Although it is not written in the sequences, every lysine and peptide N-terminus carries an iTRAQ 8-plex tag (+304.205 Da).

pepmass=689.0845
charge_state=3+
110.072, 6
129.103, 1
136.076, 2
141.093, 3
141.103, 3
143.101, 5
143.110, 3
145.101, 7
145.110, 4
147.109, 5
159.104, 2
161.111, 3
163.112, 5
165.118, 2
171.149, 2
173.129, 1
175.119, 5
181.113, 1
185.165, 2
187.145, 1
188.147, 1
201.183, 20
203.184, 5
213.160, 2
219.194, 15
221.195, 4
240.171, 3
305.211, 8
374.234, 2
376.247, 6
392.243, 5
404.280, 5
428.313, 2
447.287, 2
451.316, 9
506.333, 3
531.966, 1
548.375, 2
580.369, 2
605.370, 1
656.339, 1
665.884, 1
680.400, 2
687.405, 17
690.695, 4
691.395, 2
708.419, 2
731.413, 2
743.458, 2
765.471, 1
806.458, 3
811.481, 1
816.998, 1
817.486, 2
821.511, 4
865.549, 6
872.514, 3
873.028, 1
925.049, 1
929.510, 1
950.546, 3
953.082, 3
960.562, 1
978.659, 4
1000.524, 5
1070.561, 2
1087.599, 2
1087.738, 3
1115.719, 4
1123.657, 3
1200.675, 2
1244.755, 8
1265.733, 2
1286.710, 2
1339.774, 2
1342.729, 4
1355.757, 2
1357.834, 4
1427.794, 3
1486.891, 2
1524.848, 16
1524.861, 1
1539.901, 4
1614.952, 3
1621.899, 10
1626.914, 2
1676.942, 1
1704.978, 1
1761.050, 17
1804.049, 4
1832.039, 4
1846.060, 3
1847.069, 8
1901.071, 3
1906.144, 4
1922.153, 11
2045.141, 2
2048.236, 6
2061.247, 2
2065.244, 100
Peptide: QKLHELQEK
Certainty: good
Chemical formula: C71[13C]21H157N24[15N]3O25
Theoretical neutral mass: 2064.2460 Da
Mass error: -6.9 ppm
Explained intensity: 34%
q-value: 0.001
Protein match: Apolipoprotein A-I (APOA1, P02647)
Location: 156-164
Taxon: Homo sapiens
Residues the ladder does not order: none
Annotated peaks: 451.316 is y1; 580.369 is y2; 708.419 is y3; 821.511 is y4; 950.546 is y5; 1087.599 is y6; 1200.675 is y7; 816.998 is y8(2+); 978.659 is b3; 1115.719 is b4; 1244.755 is b5; 1357.834 is b6; 743.458 is b7(2+); 1614.952 is b8; 691.395 is y3-NH3; 1070.561 is y6-NH3; 2065.244 is p; 110.072 is immonium H; 305.211 is whole tag

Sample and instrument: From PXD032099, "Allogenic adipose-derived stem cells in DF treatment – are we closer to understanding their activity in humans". Taxonomy: Homo sapiens. Conditions of this sample: material: wound scraping; clinical group: neuropathic diabetic foot ulcer. The sample was digested using trypsin. Run on Q Exactive. Note that fragments of known charge are reported as if singly charged.